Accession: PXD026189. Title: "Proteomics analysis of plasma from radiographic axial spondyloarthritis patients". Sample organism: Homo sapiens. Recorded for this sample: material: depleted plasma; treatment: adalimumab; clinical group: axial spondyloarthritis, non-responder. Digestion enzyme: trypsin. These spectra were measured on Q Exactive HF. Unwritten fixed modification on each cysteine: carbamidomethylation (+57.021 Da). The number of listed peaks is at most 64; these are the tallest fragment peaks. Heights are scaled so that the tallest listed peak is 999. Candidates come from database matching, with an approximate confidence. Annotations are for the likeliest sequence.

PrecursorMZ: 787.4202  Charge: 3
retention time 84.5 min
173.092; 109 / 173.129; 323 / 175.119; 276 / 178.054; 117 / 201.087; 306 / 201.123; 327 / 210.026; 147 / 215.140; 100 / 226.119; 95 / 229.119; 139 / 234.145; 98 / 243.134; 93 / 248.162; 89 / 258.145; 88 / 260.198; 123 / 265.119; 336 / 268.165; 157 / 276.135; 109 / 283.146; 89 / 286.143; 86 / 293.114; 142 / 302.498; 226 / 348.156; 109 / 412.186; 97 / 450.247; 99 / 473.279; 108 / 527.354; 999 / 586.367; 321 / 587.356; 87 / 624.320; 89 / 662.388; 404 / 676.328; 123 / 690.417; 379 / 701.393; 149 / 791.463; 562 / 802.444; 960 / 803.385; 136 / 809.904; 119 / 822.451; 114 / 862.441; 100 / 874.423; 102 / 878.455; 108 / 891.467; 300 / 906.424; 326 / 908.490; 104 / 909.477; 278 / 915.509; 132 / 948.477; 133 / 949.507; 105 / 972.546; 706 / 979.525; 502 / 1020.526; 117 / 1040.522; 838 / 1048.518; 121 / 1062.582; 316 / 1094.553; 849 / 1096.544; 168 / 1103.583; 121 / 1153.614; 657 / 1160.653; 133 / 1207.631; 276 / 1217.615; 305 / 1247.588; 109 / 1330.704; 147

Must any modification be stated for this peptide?
Nope.

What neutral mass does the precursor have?
The calculation (m/z − 1.00728) × 3 returns 2359.239 Da.

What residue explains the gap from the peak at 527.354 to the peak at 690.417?
The peaks are 163.063 apart, matching tyrosine (Y) with residue mass 163.063.

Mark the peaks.
260.198 (y2); 527.354 (y5); 690.417 (y6); 791.463 (y7); 979.525 (y9); 1094.553 (y10); 1207.631 (y11); 822.451 (b7); 909.477 (b8); 1040.522 (b9); 1153.614 (b10); 891.467 (b8-H2O); 268.165 (int PGI)

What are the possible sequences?
  KAFITNFSMIIDGMTYPGIIK, probability 99%
Another precursor seems to contribute: AEFQDALEKLNMGITDLQGLR (3+, m/z 788.07): 175.119 (y1); 201.087 (b2); 348.156 (b3); 473.279 (y4); 586.367 (y5); 701.393 (y6); 802.444 (y7); 972.546 (y9); 1103.583 (y10); 1330.704 (y12)